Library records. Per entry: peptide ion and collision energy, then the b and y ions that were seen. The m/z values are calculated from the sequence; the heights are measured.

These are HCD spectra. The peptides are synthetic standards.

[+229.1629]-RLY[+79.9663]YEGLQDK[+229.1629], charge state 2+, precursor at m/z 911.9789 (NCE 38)
376.276   100 y(1)
386.271   23 b(1)
491.303   13 y(2)
499.355   4 b(2)
619.361   9 y(3)
666.831   1 b(8)++
732.445   4 y(4)
742.385   2 b(3)
789.467   14 y(5)
918.509   3 y(6)
1034.491   8 b(5)
1081.573   5 y(7)
1091.512   2 b(6)
1204.596   2 b(7)
1324.602   2 y(8)
1332.655   4 b(8)
1437.686   5 y(9)
1447.682   19 b(9)

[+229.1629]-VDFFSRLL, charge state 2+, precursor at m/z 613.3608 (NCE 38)
132.102   9 y(1)
245.186   18 y(2)
329.239   28 b(1)
401.287   5 y(3)
444.266   100 b(2)
488.319   7 y(4)
491.271   80 b(6)++
547.813   11 b(7)++
591.334   59 b(3)
635.388   10 y(5)
738.402   47 b(4)
782.456   82 y(6)
825.434   20 b(5)
897.483   30 y(7)

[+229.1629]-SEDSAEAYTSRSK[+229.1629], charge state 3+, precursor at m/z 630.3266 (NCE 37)
317.202   9 b(1)
353.724   8 y(4)++
376.276   27 y(1)
404.248   7 y(5)++
446.245   21 b(2)
463.308   49 y(2)
485.780   10 y(6)++
521.298   84 y(7)++
561.272   64 b(3)
585.819   6 y(8)++
648.304   22 b(4)
664.854   100 y(10)++
713.836   19 b(11)++
719.341   37 b(5)
722.367   31 y(11)++
786.889   9 y(12)++
848.383   80 b(6)
919.421   61 b(7)
970.552   10 y(6)
1041.589   8 y(7)
1082.484   11 b(8)
1270.564   4 b(10)
1572.770   4 y(12)

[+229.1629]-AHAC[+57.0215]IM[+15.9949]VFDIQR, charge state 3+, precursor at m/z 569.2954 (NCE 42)
175.119   40 y(1)
219.637   59 b(2)++
255.155   26 b(3)++
301.207   37 b(1)
303.178   10 y(2)
335.171   100 b(4)++
391.713   14 b(5)++
416.262   69 y(3)
438.266   94 b(2)
465.230   11 b(6)++
509.303   62 b(3)
531.289   19 y(4)
669.334   24 b(4)
678.357   31 y(5)
777.425   20 y(6)
782.418   4 b(5)
924.461   2 y(7)

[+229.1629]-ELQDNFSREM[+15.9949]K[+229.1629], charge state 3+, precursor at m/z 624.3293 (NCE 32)
262.159   1 y(2)++
326.681   1 y(3)++
359.213   28 b(1)
376.276   24 y(1)
448.247   3 y(5)++
472.297   13 b(2)
521.781   3 y(6)++
523.311   8 y(2)
578.803   100 y(7)++
600.355   14 b(3)
610.317   24 b(8)++
636.316   4 y(8)++
652.354   9 y(3)
674.838   9 b(9)++
700.346   5 y(9)++
715.382   89 b(4)
748.356   4 b(10)++
756.888   11 y(10)++
829.425   14 b(5)
976.494   5 b(6)
1063.526   3 b(7)

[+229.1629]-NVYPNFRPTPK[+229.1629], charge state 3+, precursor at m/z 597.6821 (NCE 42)
237.168   5 y(2)++
344.213   67 b(1)
376.276   24 y(1)
414.269   3 y(5)++
443.282   81 b(2)
473.328   100 y(2)
487.803   3 y(6)++
560.809   11 b(7)++
574.376   10 y(3)
593.351   14 y(8)++
606.345   72 b(3)
659.859   2 b(9)++
671.429   41 y(4)
674.882   8 y(9)++
703.398   2 b(4)
708.385   2 b(10)++
724.417   5 y(10)++
817.441   41 b(5)
964.509   4 b(6)
1185.694   9 y(8)
1348.757   2 y(9)

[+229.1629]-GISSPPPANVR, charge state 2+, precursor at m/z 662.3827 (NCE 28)
175.119   30 y(1)
287.192   20 b(1)
400.276   55 b(2)
487.308   32 b(3)
556.320   16 y(5)
574.340   100 b(4)
653.373   56 y(6)
750.426   88 y(7)
837.458   16 y(8)
924.490   55 y(9)
936.535   7 b(8)
1037.574   11 y(10)
1050.578   15 b(9)
1149.646   19 b(10)

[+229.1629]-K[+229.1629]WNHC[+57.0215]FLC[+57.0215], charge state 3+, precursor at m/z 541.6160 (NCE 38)
179.048   72 y(1)
292.133   16 y(2)
294.218   3 b(1)++
387.257   4 b(2)++
444.279   62 b(3)++
512.808   100 b(4)++
587.428   3 b(1)
592.824   35 b(5)++
666.358   8 b(6)++
887.550   5 b(3)

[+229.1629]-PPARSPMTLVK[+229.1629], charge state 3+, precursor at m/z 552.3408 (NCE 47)
326.211   24 b(4)++
327.223   10 b(1)
369.727   5 b(5)++
376.276   100 y(1)
418.253   3 b(6)++
475.344   52 y(2)
483.773   2 b(7)++
495.313   26 b(3)
534.297   11 b(8)++
588.428   21 y(3)
590.839   8 b(9)++
664.900   4 y(10)++
689.476   20 y(4)
820.516   5 y(5)
917.569   11 y(6)
1004.601   5 y(7)

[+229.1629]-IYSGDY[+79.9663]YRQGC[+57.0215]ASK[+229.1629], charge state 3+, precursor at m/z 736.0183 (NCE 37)
343.254   100 b(1)
376.276   40 y(1)
440.231   3 y(6)++
463.308   47 y(2)
506.318   36 b(2)
518.282   9 y(7)++
534.345   42 y(3)
593.350   19 b(3)
599.814   5 y(8)++
650.371   3 b(4)
664.300   18 b(8)++
694.376   28 y(4)
721.328   83 y(9)++
728.329   7 b(9)++
751.397   59 y(5)
756.840   6 b(10)++
765.398   83 b(5)
778.842   5 y(10)++
807.353   15 y(11)++
836.855   6 b(11)++
850.869   28 y(12)++
879.456   28 y(6)
915.890   4 b(13)++
932.400   53 y(13)++
1008.428   27 b(6)
1171.491   10 b(7)

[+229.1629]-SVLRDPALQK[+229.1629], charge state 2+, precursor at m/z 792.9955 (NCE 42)
317.202   49 b(1)
376.276   66 y(1)
400.745   5 b(5)++
416.271   57 b(2)
504.334   29 y(2)
529.355   36 b(3)
585.364   3 y(8)++
617.418   19 y(3)
685.456   28 b(4)
688.456   8 y(4)
785.508   100 y(5)
800.483   83 b(5)
900.535   11 y(6)
968.573   4 b(7)
1081.657   7 b(8)
1209.715   7 b(9)

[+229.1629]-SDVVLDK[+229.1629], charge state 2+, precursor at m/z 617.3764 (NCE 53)
317.202   11 b(1)
376.276   19 y(1)
432.229   100 b(2)
491.303   4 y(2)
531.298   19 b(3)
604.387   2 y(3)
630.366   5 b(4)

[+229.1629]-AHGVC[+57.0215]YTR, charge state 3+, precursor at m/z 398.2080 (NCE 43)
175.119   34 y(1)
219.637   100 b(2)++
248.147   11 b(3)++
276.167   14 y(2)
301.207   79 b(1)
438.266   22 b(2)
439.230   12 y(3)
495.288   29 b(3)
594.356   3 b(4)
599.261   22 y(4)
698.329   2 y(5)
755.350   5 y(6)

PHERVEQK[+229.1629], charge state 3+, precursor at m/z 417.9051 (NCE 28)
235.119   19 b(2)
260.635   2 b(4)++
366.726   2 y(4)++
374.690   4 b(6)++
376.276   4 y(1)
438.720   1 b(7)++
444.777   8 y(5)++
504.334   4 y(2)
509.298   72 y(6)++
577.828   100 y(7)++
633.377   3 y(3)
748.374   1 b(6)